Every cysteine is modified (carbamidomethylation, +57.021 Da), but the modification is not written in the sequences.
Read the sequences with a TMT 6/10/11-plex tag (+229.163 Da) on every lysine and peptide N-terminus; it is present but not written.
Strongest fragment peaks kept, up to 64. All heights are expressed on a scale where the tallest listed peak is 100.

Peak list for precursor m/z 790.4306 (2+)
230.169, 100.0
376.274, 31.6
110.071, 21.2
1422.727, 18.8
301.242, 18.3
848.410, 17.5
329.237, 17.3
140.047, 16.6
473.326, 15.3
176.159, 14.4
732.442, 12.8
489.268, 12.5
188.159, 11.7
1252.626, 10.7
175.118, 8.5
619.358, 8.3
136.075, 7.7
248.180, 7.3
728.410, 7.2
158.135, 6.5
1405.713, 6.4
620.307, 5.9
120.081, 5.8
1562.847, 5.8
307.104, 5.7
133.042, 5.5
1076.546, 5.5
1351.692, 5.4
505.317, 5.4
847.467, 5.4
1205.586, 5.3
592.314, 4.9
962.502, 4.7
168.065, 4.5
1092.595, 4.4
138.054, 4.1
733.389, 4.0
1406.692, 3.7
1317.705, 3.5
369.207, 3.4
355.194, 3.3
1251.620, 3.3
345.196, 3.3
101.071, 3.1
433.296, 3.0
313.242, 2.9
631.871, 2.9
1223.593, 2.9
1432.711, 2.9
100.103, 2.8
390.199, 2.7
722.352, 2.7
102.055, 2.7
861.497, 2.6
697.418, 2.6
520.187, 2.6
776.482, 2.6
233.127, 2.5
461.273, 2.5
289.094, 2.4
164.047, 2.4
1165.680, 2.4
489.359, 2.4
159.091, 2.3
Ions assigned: 376.274: y1 | 505.317: y2 | 619.358: y3 | 732.442: y4 | 847.467: y5 | 1251.620: y8 | 329.237: b1 | 489.268: b2 | 620.307: b3 | 733.389: b4 | 848.410: b5 | 301.242: a1 | 461.273: a2 | 592.314: a3 | 520.187: internal CMLD | 102.055: Imm-E | 133.042: Imm-C(cam) | 230.169: tag ion
Leading candidate: VCMLDINEK
Confidence in the match: 99%
PTMs: only the fixed ones | Formula: C62[13C]8H120N14[15N]2O20S2 | Bonds covered: 8 of 8 | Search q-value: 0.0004 | Protein: 15-hydroxyprostaglandin dehydrogenase [NAD(+)] (NEMVEDRAFT_v1g230205, A7SGX6) | Residues: 32-40 | Protein's organism: Nematostella vectensis | Neutral mass: 1578.847 Da | Residues the ladder does not order: none

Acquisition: Sample origin: Nematostella vectensis. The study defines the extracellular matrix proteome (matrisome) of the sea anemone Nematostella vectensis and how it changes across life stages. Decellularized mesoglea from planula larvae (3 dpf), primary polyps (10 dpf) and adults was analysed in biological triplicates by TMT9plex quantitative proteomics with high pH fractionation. Conditions of this sample: material: decellularized mesoglea (extracellular matrix). Cleavage enzyme: trypsin. Instrument of acquisition: Q Exactive.